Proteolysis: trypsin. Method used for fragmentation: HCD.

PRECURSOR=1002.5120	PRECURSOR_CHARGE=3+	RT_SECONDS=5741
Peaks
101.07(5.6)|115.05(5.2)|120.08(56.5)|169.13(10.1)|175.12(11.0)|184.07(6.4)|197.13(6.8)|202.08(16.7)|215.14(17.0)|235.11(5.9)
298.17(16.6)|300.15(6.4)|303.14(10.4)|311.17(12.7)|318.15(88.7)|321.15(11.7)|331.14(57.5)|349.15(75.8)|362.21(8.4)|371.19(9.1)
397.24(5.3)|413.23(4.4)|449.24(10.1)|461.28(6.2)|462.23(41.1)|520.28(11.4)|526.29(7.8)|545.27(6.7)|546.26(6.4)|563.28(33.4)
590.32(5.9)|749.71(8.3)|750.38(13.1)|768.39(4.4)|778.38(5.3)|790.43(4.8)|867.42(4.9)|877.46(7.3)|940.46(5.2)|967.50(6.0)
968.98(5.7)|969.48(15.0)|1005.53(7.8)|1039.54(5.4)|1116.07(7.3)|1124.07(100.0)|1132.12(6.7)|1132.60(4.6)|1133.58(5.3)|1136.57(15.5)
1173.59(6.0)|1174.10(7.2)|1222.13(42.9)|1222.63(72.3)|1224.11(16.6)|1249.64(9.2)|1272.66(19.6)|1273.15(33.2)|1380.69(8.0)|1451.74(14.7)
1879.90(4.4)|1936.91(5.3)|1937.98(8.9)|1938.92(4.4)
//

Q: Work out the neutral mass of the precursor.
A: The value is 3004.514 Da, the product of (m/z − 1.00728) and 3.

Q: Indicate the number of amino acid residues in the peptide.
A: Length: 29 residues.

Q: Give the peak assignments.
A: 1124.07 y22 2+, 349.15 b3, 1222.63 y24 2+ M+1, 331.14 b3-H2O, 120.08 Imm-F, 1222.13 y24 2+, 462.23 b4, 563.28 b5, 1273.15 y25 2+ M+1, 1272.66 y25 2+, 215.14 int(IT), 202.08 b2, 298.17 int(TPV), 1136.57 y10, 1451.74 y13, 311.17 int(VPGG), 321.15 a3, 175.12 y1, 449.24 int(SFIT), 169.13 int(PV-CO), 1249.64 y11, 362.21 int(FIT), 1380.69 y12, 1005.53 y9, 877.46 y8, 197.13 int(PV), 545.27 b5-H2O, 184.07 b2-H2O, 461.28 y4, 1173.59 y23 2+, 235.11 int(SF), 590.32 y5, 968.98 y18 2+, 101.07 Imm-Q, 940.46 y17 2+, 115.05 b1, 790.43 y7, 1879.90 y17

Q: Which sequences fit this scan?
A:
1. [Carbamyl]-ASFITPVPGGVGPMTVAMLMQSTVESAKR | very strong, 99%